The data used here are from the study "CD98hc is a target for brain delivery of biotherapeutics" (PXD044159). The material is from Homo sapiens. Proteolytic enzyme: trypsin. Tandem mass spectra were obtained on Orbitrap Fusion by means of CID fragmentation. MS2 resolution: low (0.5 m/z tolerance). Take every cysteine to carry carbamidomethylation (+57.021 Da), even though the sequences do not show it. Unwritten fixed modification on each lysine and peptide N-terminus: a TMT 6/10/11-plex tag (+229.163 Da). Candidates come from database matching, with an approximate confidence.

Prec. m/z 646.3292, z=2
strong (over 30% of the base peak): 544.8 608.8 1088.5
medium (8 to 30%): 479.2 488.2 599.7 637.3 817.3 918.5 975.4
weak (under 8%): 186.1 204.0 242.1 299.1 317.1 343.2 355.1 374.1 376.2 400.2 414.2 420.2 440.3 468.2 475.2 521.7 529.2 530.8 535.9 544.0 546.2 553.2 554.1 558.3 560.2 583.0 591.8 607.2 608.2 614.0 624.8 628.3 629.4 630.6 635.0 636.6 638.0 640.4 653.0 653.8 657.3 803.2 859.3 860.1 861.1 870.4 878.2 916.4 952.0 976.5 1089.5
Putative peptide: LADQCTGLQG
ID confidence: 0.99
Close rivals: none found
Modifications: only the fixed ones
Mass error: -0.2 ppm
Explained intensity: 36%
Backbone bonds with an ion: 6 of 9
Observed mass: 1290.644 Da
Fragment matches: 1088.5 b8, 637.3 p-H2O++, 975.4 b7, 918.5 b6, 817.3 b5, 657.3 b4, 475.2 y5, 204.0 y2, 1089.5 b8 isotope, 640.4 b4-NH3, 414.2 b2, 299.1 y3-H2O, 976.5 b7 isotope